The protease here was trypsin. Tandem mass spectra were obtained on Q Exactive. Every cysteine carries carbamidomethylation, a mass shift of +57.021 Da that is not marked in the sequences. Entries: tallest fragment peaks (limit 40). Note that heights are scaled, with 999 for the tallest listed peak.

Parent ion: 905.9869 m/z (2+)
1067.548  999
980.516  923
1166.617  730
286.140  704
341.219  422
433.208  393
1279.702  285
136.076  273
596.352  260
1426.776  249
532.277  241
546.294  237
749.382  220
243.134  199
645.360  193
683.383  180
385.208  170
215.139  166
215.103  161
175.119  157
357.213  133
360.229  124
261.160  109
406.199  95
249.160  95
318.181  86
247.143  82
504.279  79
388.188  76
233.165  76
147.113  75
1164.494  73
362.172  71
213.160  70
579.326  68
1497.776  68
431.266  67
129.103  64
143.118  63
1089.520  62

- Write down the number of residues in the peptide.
  Its length is 17 residues.

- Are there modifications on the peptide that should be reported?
  No, nothing to report.

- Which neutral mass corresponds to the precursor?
  Computed: 1809.959 Da. Method: (m/z − 1.00728) × 2.

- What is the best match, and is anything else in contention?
  - VDAVFIVSPAESPPVQR	confident, 99%

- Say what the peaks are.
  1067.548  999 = y10
980.516  923 = y9
1166.617  730 = y11
286.140  704 = b3
341.219  422 = ?
433.208  393 = int(DAVF)
1279.702  285 = y12
136.076  273 = ?
596.352  260 = y5
1426.776  249 = y13
532.277  241 = b5
546.294  237 = ?
749.382  220 = ?
243.134  199 = ?
645.360  193 = b6
683.383  180 = y6
385.208  170 = b4
215.139  166 = ?
215.103  161 = b2
175.119  157 = y1
357.213  133 = a4
360.229  124 = int(VFI)
261.160  109 = int(FI)
406.199  95 = ?
249.160  95 = ?
318.181  86 = int(AVF)
247.143  82 = int(VF)
504.279  79 = a5
388.188  76 = ?
233.165  76 = int(FI-CO)
147.113  75 = ?
1164.494  73 = ?
362.172  71 = ?
213.160  70 = int(IV)
579.326  68 = y5-NH3
1497.776  68 = ?
431.266  67 = int(AVFI)
129.103  64 = ?
143.118  63 = ?
1089.520  62 = ?

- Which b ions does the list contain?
  b2, b3, b4, b5 and b6.

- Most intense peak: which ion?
  You are looking at y10 at m/z 1067.548, which corresponds to the last 10 residues (SPAESPPVQR), charge 1+.